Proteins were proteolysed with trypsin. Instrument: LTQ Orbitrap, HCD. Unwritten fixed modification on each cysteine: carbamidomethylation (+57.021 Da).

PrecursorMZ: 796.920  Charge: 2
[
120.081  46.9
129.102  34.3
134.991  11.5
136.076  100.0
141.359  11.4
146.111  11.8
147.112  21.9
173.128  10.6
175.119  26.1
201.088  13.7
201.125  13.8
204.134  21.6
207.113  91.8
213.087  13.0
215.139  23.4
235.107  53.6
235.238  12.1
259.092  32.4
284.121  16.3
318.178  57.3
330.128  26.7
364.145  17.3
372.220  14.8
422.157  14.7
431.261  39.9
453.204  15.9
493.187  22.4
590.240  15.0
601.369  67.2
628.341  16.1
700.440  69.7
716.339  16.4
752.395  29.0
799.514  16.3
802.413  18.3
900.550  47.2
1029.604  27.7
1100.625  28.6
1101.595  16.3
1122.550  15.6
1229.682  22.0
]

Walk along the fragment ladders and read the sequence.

For precursor m/z 796.920 and charge 2+: neutral mass 1591.825 Da.

With water plus a proton (19.018) as the starting point, the y ladder from the C-terminus reads:
y1 147.112: +128.094 = K
y2 204.134: +57.022 = G
y3 318.178: +114.044 = N
y4 431.261: +113.083 = L/I
y6 601.369: +170.108 = a gap (could be A + V, or G + L/I, in either order)
y7 700.440: +99.071 = V
y8 799.514: +99.074 = V
y9 900.550: +101.036 = T
y10 1029.604: +129.054 = E
y11 1100.625: +71.021 = A
y12 1229.682: +129.057 = E
Interval from the last y ion to the full peptide (MH+): 363.15 = a gap, left open

Start at 1.007 (a proton) and follow the b series from the N-terminus:
b2 235.107: +234.100 = a gap (could be A + Y, or F + S, or H + P, in either order)
b3 364.145: +129.038 = E
b4 493.187: +129.042 = E

Result: {234.100}EEAETVV{170.108}LNGK, incomplete where a mass is shown. Mass does not tell L from I, so L stands for either.

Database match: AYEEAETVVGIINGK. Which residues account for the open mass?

234.100 = AY (calculated 234.100)
170.108 = GI (calculated 170.106)
Whole peptide: calculated 1591.809 Da, measured 1591.825.

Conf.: 99%
Labelled peaks: 129.102: y(1)-H2O | 136.076: imm Y | 147.112: y(1) | 173.128: int. TV-CO | 201.088: int. EA | 201.125: int. TV | 204.134: y(2) | 207.113: a(2) | 235.107: b(2) | 259.092: int. EE | 318.178: y(3) | 330.128: int. EEA | 364.145: b(3) | 422.157: int. YEE | 431.261: y(4) | 493.187: b(4) | 601.369: y(6) | 700.440: y(7) | 752.395: y(14)-H2O^2 | 799.514: y(8) | 900.550: y(9) | 1029.604: y(10) | 1100.625: y(11) | 1229.682: y(12)